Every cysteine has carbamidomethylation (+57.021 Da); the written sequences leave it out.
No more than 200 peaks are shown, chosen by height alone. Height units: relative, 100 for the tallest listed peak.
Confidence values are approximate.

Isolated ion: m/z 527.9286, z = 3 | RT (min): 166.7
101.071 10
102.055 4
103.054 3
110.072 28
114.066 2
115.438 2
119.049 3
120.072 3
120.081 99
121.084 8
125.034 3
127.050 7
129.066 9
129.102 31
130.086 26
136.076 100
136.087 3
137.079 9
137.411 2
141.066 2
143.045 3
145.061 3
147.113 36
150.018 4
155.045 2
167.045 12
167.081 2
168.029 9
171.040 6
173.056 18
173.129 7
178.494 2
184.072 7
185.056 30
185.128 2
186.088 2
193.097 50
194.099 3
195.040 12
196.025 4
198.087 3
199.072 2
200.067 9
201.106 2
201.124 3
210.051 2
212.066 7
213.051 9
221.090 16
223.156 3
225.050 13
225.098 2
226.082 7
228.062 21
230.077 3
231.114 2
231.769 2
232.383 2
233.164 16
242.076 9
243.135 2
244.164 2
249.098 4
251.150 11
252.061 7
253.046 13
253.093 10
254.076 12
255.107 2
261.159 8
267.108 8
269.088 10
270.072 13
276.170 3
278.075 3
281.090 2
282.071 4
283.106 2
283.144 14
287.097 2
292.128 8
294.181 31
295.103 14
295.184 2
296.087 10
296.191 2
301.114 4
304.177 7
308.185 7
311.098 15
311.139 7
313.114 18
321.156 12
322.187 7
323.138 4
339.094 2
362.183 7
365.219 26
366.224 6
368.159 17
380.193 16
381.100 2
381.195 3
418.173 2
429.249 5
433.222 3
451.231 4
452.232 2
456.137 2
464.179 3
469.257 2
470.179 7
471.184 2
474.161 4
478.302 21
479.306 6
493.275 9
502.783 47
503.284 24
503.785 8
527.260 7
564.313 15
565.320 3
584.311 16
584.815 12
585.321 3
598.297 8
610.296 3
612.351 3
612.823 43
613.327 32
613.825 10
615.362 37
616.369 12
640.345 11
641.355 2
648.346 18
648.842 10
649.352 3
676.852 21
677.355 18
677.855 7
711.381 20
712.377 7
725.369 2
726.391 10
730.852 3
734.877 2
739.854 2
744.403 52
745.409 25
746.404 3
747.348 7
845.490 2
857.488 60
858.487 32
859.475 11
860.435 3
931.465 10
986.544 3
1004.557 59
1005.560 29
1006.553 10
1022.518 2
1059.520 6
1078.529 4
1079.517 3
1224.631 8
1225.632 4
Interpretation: NN(+0.98)GAGYFLEHLAFK [85%]; or N(+0.98)NGAGYFLEHLAFK [15%]
Positional isomers that this scan does not fully resolve.
Mods: deamidation on N2 | Molecular formula: C74H104N18O21 | Theoretical neutral mass: 1580.7623 Da | Precursor error: +1.0 ppm | Intensity explained: 72%
Fragment assignments (first sequence):
- 101.07: GA-CO internal
- 102.06: Imm-E
- 110.07: Imm-H
- 120.08: Imm-F
- 121.08: Imm-F 13C
- 129.07: GA internal
- 129.10: y1-H2O
- 130.09: y1-NH3
- 136.08: Imm-Y
- 137.08: Imm-Y 13C
- 145.06: N(+0.98)G-CO internal
- 147.11: y1
- 173.06: N(+0.98)G internal
- 185.13: LA internal
- 186.09: GAG internal
- 193.10: GY-CO internal
- 194.10: GY-CO internal 13C
- 212.07: b2-H2O
- 213.05: b2-NH3
- 221.09: GY internal
- 223.16: HL-CO internal
- 230.08: b2
- 233.16: FL-CO internal
- 243.14: LE internal
- 249.10: EH-H2O internal
- 251.15: HL internal
- 261.16: FL internal
- 267.11: EH internal
- 269.09: b3-H2O
- 270.07: b3-NH3
- 276.17: y2-H2O
- 283.14: YF-CO internal
- 287.10: b3
- 292.13: AGY internal
- 294.18: y2
- 295.18: y2 13C
- 301.11: N(+0.98)GAG internal
- 308.19: y5^2
- 311.14: YF internal
- 322.19: HLA internal
- 362.18: LEH-H2O internal
- 365.22: y3
- 366.22: y3 13C
- 368.16: GYF internal
- 380.19: LEH internal
- 381.20: LEH internal 13C
- 429.25: y7^2
- 451.23: EHLA internal
- 452.23: EHLA internal 13C
- 469.26: HLAF internal
- 478.30: y4
- 479.31: y4 13C
- 493.28: LEHL internal
- 502.78: y8^2
- 503.28: y8^2 13C
- 503.79: y8^2 13C2
- 527.26: FLEH internal
- 584.31: y9^2
- 584.82: y9^2 13C
- 585.32: y9^2 13C2
- 612.82: y10^2
- 613.33: y10^2 13C
- 613.83: y10^2 13C2
- 615.36: y5
- 616.37: y5 13C
- 648.35: y11^2
- 676.85: y12^2
- 677.36: y12^2 13C
- 677.86: y12^2 13C2
- 725.37: y13-H2O^2
- 726.39: y6-H2O
- 744.40: y6
- 745.41: y6 13C
- 857.49: y7
- 858.49: y7 13C
- 986.54: y8-H2O
- 1004.56: y8
- 1005.56: y8 13C
- 1224.63: y10
- 1225.63: y10 13C

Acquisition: The sample was sourced from Homo sapiens. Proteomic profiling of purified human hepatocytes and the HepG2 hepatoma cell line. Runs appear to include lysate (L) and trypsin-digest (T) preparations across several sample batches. Sample details: method: Q Exactive, LC-MS/MS. Peptides were generated by digestion with trypsin. MS2 fragmentation method: HCD.